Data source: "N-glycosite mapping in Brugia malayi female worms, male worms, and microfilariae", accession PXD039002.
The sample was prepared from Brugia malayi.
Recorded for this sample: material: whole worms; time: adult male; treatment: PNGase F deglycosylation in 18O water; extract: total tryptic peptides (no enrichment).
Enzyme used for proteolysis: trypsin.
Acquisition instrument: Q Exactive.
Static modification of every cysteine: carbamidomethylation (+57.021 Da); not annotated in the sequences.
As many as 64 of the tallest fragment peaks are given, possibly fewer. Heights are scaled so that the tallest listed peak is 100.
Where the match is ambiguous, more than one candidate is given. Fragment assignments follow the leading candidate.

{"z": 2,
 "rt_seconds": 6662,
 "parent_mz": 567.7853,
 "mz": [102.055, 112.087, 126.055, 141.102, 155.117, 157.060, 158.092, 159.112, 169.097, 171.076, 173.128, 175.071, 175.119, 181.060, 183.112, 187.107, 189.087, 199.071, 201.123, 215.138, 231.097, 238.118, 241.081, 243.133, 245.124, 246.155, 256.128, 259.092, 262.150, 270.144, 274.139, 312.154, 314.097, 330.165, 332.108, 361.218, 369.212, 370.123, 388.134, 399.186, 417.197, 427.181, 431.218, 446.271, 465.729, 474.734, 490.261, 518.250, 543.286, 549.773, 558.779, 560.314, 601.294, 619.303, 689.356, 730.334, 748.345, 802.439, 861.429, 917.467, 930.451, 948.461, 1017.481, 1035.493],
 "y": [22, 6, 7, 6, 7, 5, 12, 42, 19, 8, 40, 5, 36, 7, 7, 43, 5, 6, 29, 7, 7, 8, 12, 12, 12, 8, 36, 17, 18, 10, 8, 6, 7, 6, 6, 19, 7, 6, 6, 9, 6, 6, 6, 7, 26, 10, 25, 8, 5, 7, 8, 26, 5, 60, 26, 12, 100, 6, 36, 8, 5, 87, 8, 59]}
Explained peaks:
175.12  y1+
262.15  y2+
361.22  y3+
490.26  y4+
619.30  y5+
748.35  y6+
861.43  y7+
431.22  y7++
948.46  y8+
474.73  y8++
1035.49  y9+
518.25  y9++
187.11  b2+
274.14  b3+
158.09  y1-NH3+
245.12  y2-NH3+
601.29  y5-H2O+
730.33  y6-H2O+
930.45  y8-H2O+
465.73  y8-H2O++
1017.48  y9-H2O+
169.10  b2-H2O+
256.13  b3-H2O+
369.21  b4-H2O+
159.11  a2+
558.78  precursor-H2O++
157.06  internal SS-H2O
173.13  internal SL-CO
175.07  internal SS
183.11  internal SL-H2O
201.12  internal SL
215.14  internal LE-CO
231.10  internal EE-CO
241.08  internal EE-H2O
243.13  internal LE
259.09  internal EE
312.15  internal SLE-H2O
330.17  internal SLE
370.12  internal EEE-H2O
388.13  internal EEE
417.20  internal SSLE
102.06  E immonium
112.09  R-NH3 immonium
Top hit: VSSLEEEVSR
Assignment confidence: confident
Molecular formula: C46H79N13O20
Calculated monoisotopic mass: 1133.5564 Da
Matched intensity: 83%
Bond coverage: 9 of 9
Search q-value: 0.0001